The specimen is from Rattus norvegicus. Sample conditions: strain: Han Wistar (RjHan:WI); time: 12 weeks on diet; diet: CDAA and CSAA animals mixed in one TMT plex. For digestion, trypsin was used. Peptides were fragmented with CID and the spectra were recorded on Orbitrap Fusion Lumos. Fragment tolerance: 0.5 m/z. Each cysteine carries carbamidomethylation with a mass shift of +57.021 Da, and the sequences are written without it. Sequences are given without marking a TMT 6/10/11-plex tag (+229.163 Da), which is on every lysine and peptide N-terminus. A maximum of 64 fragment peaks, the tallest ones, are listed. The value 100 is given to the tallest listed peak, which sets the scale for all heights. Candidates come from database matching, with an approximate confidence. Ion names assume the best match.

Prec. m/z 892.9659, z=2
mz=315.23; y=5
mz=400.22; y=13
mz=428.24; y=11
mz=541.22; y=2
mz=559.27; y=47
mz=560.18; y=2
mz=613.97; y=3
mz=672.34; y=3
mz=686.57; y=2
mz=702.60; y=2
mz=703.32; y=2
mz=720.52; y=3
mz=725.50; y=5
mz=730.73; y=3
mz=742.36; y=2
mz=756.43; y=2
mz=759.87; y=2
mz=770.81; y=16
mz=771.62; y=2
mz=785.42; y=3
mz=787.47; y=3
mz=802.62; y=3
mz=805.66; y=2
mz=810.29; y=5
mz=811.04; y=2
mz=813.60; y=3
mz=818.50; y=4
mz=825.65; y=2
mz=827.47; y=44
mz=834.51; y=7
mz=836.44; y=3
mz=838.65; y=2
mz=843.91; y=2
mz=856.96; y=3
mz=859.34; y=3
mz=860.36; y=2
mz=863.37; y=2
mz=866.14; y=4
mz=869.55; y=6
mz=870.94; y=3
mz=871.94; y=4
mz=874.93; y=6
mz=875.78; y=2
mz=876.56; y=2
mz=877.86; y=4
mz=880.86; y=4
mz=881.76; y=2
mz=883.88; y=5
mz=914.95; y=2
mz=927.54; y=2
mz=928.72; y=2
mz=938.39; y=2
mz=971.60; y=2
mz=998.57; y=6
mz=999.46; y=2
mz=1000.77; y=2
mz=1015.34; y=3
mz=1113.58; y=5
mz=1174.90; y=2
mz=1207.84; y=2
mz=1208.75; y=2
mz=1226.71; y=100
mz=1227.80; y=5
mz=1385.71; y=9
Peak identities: {"y5": 559.27, "y6": 672.34, "y7": 787.47, "y13": 1385.71, "b2": 400.22, "b7": 869.55, "b8": 998.57, "b9": 1113.58, "b10": 1226.71, "y5-H2O": 541.22, "b10-H2O": 1208.75, "y5 M+1": 560.18, "b8 M+1": 999.46, "b10 M+1": 1227.80}
Candidate: AVPTGDVEDLPCGLL
How sure: 0.90
PTMs: only the fixed ones; Formula: C75[13C]4H130N17[15N]O26S; Calculated mass: 1783.9229 Da; Intensity explained: 50%; Backbone bonds with an ion: 5 of 14; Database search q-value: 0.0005; Species: Rattus norvegicus; Termini: one end was not made by the enzyme; Order not fixed by the main ion series: A1-V2, P3-V7, P11-L15